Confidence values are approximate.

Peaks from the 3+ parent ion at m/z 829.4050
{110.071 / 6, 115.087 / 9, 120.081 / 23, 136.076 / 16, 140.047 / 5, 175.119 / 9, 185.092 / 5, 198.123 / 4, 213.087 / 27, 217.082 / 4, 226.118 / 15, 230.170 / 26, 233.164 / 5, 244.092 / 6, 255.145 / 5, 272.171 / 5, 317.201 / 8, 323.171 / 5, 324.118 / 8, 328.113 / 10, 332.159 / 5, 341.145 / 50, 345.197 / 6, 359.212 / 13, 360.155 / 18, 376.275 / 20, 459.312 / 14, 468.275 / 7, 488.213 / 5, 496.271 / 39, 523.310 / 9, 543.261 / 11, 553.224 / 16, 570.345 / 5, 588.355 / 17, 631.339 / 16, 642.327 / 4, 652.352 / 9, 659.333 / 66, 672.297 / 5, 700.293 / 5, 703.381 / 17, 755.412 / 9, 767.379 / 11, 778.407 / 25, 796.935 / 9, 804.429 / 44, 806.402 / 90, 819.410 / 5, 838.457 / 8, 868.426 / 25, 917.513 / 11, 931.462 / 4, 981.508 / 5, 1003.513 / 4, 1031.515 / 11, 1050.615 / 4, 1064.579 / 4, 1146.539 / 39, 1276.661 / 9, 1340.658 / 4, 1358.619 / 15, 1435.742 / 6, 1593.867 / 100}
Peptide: (+229.16)-EHYFPQDPDFITDEM(+15.99)K(+229.16)
Estimated confidence: 99%
PTMs: a TMT 6/10/11-plex tag on the N-terminus, oxidation on M15 and a TMT 6/10/11-plex tag on K16 | Formula: C107[13C]8H166N22[15N]2O35S | Mass error: +2.2 ppm | Backbone bonds with an ion: 13 of 15 | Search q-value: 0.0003 | Order taken from the database: P5-Q6, P8-D9
Peak identities: 110.071 immonium H; 120.081 immonium F; 136.076 immonium Y; 185.092 internal DP-CO; 198.123 internal PQ-CO; 213.087 internal DP; 217.082 internal TD; 226.118 internal PQ; 230.170 cleaved tag; 244.092 internal QD; 328.113 internal DPD; 341.145 internal PQD; 359.212 b1; 360.155 internal PDF; 376.275 y1; 459.312 y2-CH4SO; 468.275 a2; 488.213 internal FPQD; 496.271 b2; 523.310 y2; 553.224 internal PQDPD; 588.355 y3-CH4SO; 631.339 a3; 652.352 y3; 659.333 b3; 700.293 internal PQDPDF; 703.381 y4-CH4SO; 767.379 y4; 778.407 a4; 804.429 y5-CH4SO; 806.402 b4; 868.426 y5; 917.513 y6-CH4SO; 981.508 y6; 1003.513 a6; 1031.515 b6; 1064.579 y7-CH4SO; 1146.539 b7; 1276.661 y9-CH4SO; 1340.658 y9; 1358.619 b9

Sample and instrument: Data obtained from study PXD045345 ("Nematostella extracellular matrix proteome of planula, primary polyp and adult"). The sample analysed here came from Nematostella vectensis. Sample details: material: decellularized mesoglea (extracellular matrix). The protease here was trypsin. Mass spectrometer used: Q Exactive.